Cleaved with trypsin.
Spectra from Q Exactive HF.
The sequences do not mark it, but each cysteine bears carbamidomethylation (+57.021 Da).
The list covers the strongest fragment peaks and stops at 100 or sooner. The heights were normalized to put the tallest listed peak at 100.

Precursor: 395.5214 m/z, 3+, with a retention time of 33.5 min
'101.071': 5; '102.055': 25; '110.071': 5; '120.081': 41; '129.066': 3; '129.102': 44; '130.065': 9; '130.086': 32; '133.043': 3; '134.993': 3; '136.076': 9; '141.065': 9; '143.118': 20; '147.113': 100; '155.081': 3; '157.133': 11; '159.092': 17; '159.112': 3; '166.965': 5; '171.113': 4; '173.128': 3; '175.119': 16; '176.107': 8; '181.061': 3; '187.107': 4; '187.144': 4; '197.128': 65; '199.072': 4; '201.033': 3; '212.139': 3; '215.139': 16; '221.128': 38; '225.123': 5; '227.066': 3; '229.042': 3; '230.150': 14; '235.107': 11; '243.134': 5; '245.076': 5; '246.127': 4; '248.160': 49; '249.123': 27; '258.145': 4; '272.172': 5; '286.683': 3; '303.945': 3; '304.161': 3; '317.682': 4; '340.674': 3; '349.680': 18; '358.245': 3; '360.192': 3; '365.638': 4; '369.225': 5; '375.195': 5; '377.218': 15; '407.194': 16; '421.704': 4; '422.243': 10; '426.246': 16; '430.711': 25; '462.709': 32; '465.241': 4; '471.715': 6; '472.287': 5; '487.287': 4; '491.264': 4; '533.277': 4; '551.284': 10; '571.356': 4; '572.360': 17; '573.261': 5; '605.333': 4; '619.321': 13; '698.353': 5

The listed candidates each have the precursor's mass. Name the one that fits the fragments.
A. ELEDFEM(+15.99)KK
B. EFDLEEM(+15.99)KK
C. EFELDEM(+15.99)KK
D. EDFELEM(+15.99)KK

Best fit: A
Matching the b and y ions to the spectrum gives 8 for A, 4 for B, 3 for C and 4 for D.

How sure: 99%
Identified fragments:
ion	m/z
a1	102.06
imm(F)	120.08
y1-H2O	129.10
y1-NH3	130.09
y1	147.11
a2	215.14
b2-H2O	225.12
b2	243.13
y5-CH4SO^2	317.68
y5-H2O^2	340.67
y5^2	349.68
y3-CH4SO	358.25
y6-CH4SO^2	375.20
y6^2	407.19
y3	422.24
y7-H2O^2	462.71
y7^2	471.72
y4-CH4SO	487.29
y4-H2O	533.28
y4	551.28
y5	698.35